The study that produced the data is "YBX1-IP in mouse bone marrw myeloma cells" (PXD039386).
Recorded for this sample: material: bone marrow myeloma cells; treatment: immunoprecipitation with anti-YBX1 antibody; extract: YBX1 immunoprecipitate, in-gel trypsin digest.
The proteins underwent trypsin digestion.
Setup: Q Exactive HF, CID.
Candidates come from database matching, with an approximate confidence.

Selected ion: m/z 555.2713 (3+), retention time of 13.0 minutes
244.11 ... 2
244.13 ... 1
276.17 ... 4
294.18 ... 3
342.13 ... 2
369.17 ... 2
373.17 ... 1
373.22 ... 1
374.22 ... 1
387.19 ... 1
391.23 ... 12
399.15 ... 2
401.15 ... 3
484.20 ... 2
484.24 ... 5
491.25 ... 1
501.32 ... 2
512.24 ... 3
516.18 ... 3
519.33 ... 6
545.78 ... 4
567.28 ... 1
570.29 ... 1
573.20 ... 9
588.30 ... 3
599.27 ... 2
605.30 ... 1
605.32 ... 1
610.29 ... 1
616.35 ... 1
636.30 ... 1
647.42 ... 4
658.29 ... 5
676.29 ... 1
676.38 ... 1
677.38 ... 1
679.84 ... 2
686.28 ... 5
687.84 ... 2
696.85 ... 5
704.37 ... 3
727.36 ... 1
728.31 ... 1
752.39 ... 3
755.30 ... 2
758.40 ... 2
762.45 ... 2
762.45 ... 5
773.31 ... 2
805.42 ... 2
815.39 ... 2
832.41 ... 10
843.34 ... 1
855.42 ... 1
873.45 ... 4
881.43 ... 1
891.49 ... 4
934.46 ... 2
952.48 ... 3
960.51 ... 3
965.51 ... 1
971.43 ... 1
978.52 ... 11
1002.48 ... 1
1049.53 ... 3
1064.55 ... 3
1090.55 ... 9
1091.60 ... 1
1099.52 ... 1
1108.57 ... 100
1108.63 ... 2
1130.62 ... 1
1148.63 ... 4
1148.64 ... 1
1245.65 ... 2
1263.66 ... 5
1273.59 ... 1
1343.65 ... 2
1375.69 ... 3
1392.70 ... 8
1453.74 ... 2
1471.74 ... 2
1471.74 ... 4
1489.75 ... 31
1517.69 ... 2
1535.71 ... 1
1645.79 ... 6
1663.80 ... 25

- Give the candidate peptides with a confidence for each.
  [Carbamyl]-MPEDGLSEDKKPFK
Confidence: 90%

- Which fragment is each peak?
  {"294.18": "y2+", "391.23": "y3+", "519.33": "y4+", "647.42": "y5+", "762.45": "y6+", "891.49": "y7+", "978.52": "y8+", "1091.60": "y9+", "1148.63": "y10+", "1263.66": "y11+", "1392.70": "y12+", "696.85": "y12++", "1489.75": "y13+", "401.15": "b3+", "516.18": "b4+", "573.20": "b5+", "686.28": "b6+", "773.31": "b7+", "1517.69": "b13+", "373.22": "y3-H2O+", "501.32": "y4-H2O+", "960.51": "y8-H2O+", "1130.62": "y10-H2O+", "1245.65": "y11-H2O+", "687.84": "y12-H2O++", "1471.74": "y13-H2O+", "755.30": "b7-H2O+", "244.11": "a2+", "658.29": "a6+", "1663.80": "prec+", "342.13": "internal PED", "373.17": "internal EDK", "387.19": "internal GLSE", "399.15": "internal PEDG", "512.24": "internal PEDGL", "599.27": "internal PEDGLS"}

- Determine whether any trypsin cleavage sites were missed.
  Yes, 1; the enzyme did not cut after K10.